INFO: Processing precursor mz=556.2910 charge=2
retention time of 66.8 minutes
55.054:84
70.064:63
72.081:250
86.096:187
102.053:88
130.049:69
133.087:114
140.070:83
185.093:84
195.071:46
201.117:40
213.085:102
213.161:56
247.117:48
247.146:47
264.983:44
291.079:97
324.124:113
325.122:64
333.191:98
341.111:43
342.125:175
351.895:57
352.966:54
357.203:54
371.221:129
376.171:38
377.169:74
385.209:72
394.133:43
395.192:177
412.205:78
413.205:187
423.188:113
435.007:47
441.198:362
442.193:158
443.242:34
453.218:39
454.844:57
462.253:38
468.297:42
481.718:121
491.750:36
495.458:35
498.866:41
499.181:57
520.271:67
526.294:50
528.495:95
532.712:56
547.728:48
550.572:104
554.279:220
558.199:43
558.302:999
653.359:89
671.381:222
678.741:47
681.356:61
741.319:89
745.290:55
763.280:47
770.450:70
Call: (-17.03)-QTEVIPQWK [very high]
PTMs: cyclisation to pyroglutamate on the N-terminus
Calculated mass: 1110.5710 Da
Intensity explained: 49%
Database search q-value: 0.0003
Source protein: Large ribosomal subunit protein uL10 (rplJ, I3R884)
Species: Haloferax mediterranei
Neutral mass: 1110.567 Da
Fragment ions: y2+ at 333.19, y4+ at 558.30, y5+ at 671.38, y6+ at 770.45, b2+ at 213.09, b3+ at 342.13, b4+ at 441.20, b5+ at 554.28, b2-H2O+ at 195.07, b3-H2O+ at 324.12, b4-H2O+ at 423.19, a2+ at 185.09, immonium P at 70.06, immonium V at 72.08, immonium L/I at 86.10, immonium E at 102.05

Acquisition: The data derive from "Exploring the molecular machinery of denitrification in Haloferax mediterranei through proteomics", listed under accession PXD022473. Derived from Haloferax mediterranei ATCC 33500. The sample: strain: R-4 (ATCC 33500); material: membrane fraction (detergent micelles); genotype: wild type; treatment: anaerobic with 50 mM nitrate (denitrifying); time: 6 days anaerobic incubation; medium: 20% salt water with 0.5% yeast extract; extract: Triton X-100 solubilised membrane proteins; method: reversed-phase peptide LC, positive ESI QTOF, Auto MS/MS. Protein digestion was performed with trypsin. Fragmentation used: CID.